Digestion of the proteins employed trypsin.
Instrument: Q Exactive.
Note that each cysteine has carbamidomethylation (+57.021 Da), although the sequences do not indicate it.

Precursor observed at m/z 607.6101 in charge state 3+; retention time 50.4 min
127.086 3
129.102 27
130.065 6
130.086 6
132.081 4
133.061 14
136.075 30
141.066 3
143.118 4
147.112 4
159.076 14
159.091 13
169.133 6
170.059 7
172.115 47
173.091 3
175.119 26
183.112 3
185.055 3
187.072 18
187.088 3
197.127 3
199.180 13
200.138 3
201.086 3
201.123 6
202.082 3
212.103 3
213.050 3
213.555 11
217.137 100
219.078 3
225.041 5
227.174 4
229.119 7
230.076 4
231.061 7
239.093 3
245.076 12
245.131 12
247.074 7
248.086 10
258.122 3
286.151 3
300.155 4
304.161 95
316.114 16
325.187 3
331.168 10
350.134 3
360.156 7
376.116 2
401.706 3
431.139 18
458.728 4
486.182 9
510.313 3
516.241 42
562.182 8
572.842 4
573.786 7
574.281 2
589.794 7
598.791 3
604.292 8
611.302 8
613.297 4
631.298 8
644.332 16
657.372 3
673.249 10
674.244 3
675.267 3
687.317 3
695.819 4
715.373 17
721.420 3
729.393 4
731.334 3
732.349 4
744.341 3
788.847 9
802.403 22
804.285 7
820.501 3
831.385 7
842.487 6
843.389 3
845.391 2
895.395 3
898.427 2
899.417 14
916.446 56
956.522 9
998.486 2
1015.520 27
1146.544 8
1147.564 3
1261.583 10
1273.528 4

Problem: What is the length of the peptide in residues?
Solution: It contains 16 residues.

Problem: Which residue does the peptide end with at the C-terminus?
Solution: Arginine, R.

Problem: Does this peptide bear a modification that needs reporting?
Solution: The answer is no.

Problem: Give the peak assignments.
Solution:
141.07  internal SA-18
159.08  internal SA
173.09  internal AE-28
175.12  y1
187.07  internal DA
200.14  internal AK
201.09  internal AE
201.12  internal LD-28
202.08  internal NS
217.14  a2
219.08  internal DM-28
229.12  internal LD
245.08  internal ED
245.13  b2
247.07  internal DM
286.15  y2-18
300.16  internal LDA
304.16  y2
316.11  internal DAE
360.16  b3
376.12  internal EDM
401.71  y7^2
431.14  internal DAED
458.73  y8^2
516.24  y4
573.79  y10^2
631.30  y11^2
644.33  y5
675.27  b6
695.82  y12^2
715.37  y6
731.33  y13^2
788.85  y14^2
802.40  y7
845.39  y15^2
898.43  y8-18
899.42  y8-17
916.45  y8
998.49  y9-17
1015.52  y9
1146.54  y10
1261.58  y11

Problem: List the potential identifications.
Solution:
#1 MLDAEDMVNSAKPDER [0.99]

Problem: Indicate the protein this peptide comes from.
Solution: F-actin cross-linking protein (DPMN_090261, A0A9D4KXE1), residues 220 to 235.

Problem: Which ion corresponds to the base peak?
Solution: The identity of the m/z 217.137 peak is a2: the first 2 residues (ML), charge 1+, minus CO.